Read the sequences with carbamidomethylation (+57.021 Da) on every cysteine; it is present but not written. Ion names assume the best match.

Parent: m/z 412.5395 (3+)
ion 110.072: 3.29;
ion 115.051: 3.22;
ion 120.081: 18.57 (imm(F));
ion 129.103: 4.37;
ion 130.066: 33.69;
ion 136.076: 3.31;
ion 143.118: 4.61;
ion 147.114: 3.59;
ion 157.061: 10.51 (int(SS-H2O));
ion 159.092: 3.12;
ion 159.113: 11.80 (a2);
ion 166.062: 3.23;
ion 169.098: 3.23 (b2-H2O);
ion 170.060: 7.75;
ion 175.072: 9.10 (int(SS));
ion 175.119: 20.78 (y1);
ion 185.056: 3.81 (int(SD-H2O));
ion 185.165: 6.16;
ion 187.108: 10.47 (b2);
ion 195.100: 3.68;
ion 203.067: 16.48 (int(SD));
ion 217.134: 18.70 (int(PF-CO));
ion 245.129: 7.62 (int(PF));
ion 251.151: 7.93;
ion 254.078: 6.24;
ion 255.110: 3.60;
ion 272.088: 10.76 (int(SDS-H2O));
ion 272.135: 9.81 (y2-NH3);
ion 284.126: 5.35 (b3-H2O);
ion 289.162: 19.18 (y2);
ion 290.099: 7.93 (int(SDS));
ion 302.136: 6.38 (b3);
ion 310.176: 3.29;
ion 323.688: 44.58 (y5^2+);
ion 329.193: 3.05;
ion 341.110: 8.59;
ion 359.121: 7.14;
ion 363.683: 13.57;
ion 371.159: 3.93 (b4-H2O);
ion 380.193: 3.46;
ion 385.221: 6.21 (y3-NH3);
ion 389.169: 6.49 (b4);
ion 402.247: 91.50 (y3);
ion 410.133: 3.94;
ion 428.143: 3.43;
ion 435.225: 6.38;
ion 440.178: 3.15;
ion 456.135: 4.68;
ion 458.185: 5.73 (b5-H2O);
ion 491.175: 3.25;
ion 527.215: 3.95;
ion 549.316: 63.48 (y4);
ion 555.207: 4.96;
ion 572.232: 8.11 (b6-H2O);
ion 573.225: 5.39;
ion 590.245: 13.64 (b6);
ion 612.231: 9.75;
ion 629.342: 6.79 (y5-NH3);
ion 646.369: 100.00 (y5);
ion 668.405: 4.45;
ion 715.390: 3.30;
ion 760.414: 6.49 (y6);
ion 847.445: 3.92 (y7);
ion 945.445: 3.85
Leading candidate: VSDSSNPFLNR
Chance of being right: 99%
PTMs: none; Mass error: +2.0 ppm; Bond coverage: 9 of 10; Source protein: Carbonic anhydrase-related protein 10 (CA10, Q9NS85); Protein positions: 188-198; Protein's organism: Homo sapiens; Measured neutral mass: 1234.597 Da

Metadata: Taxon: Homo sapiens. The enzyme used for digestion was trypsin. Tandem mass spectra were obtained by HCD.